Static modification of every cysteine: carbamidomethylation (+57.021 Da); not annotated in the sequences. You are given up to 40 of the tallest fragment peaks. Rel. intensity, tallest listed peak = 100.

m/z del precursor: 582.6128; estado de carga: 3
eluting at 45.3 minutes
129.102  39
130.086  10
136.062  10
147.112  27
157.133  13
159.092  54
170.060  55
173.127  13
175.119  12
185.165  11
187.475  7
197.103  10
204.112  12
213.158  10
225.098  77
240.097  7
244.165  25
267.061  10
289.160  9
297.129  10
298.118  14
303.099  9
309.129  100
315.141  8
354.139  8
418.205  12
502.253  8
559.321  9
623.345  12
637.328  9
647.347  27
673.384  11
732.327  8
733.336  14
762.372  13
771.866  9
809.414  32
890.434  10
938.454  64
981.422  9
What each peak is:
y1 +R 175.119
y2 +N 289.160
y3 +E 418.205
y5 +TK 647.347
y6 +D 762.372
y7 +Q 890.434
y8(2+) +L 502.253
b2 +WQ 315.141
y13-NH3(2+) 771.866
b2-H2O 297.129
b2-NH3 298.118
imm(W) 159.092
Proposed sequence: WQQQGDLQDTKENR
P(correct): 99%
Chemical formula: C72H112N24O27
Theoretical neutral mass: 1744.8129 Da
Bonds covered: 8 of 13
Precursor neutral mass: 1744.817 Da
Probably co-isolated: SHEGETAYIR (2+), giving b2 225.098, b3 354.139, y5 623.345, y7 809.414, y8 938.454

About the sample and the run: Species in the dataset: Macaca mulatta and Rattus norvegicus. The sample: material: dorsolateral prefrontal cortex; time: 7 years of age; age group: young; extract: heat-stable fraction, total lysate (unenriched). The protease here was trypsin. The spectra were recorded on Q Exactive.